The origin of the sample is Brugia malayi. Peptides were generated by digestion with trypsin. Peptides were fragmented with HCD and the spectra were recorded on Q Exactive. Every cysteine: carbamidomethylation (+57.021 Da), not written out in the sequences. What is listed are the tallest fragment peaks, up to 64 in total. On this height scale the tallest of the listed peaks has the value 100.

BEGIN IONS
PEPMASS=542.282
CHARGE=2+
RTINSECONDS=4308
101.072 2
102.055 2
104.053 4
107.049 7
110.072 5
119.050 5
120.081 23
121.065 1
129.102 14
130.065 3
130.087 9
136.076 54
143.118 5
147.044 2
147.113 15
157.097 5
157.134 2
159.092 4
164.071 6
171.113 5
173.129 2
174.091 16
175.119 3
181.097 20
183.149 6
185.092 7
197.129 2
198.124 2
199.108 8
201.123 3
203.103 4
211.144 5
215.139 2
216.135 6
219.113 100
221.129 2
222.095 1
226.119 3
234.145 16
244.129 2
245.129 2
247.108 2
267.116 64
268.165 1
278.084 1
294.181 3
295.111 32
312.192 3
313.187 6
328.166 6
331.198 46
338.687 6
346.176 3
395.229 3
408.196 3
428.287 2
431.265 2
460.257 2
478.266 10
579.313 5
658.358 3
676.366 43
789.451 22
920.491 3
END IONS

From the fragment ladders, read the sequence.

The precursor appears at m/z 542.282 with charge 2+; its neutral mass is 1082.549 Da.

y ladder as read from the C-terminus, with water plus a proton (19.018) as the base:
y1 147.113: +128.095 = K
y2 234.145: +87.032 = S
y3 331.198: +97.053 = P
y4 478.266: +147.068 = F
y5 579.313: +101.047 = T
y6 676.366: +97.053 = P
y7 789.451: +113.085 = L/I
y8 920.491: +131.040 = M
The last y ion falls 163.07 short of MH+, which corresponds to Y

b ladder, starting at 1.007 for a proton, read from the N-terminus:
b2 295.111: +294.104 = a mass that would fit F + M(+15.99), or M + Y
b3 408.196: +113.085 = L/I

Sequence matched: YMLPTFPSK (theoretical mass 1082.547 Da). These steps cannot tell L from I.

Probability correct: 0.99
Fragment matches: 104.053 Imm-M, 120.081 Imm-F, 129.102 y1-H2O, 130.087 y1-NH3, 136.076 Imm-Y, 147.113 y1, 157.097 int PS-CO, 171.113 int PT-CO, 181.097 int PT-H2O, 183.149 int LP-CO, 185.092 int PS, 199.108 int PT, 211.144 int LP, 216.135 y2-H2O, 234.145 y2, 245.129 int ML, 267.116 a2, 294.181 int LPT-H2O, 295.111 b2, 312.192 int LPT, 313.187 y3-H2O, 328.166 int PTF-H2O, 331.198 y3, 338.687 y6 2+, 346.176 int PTF, 395.229 y7 2+, 408.196 b3, 460.257 y4-H2O, 478.266 y4, 579.313 y5, 658.358 y6-H2O, 676.366 y6, 789.451 y7, 920.491 y8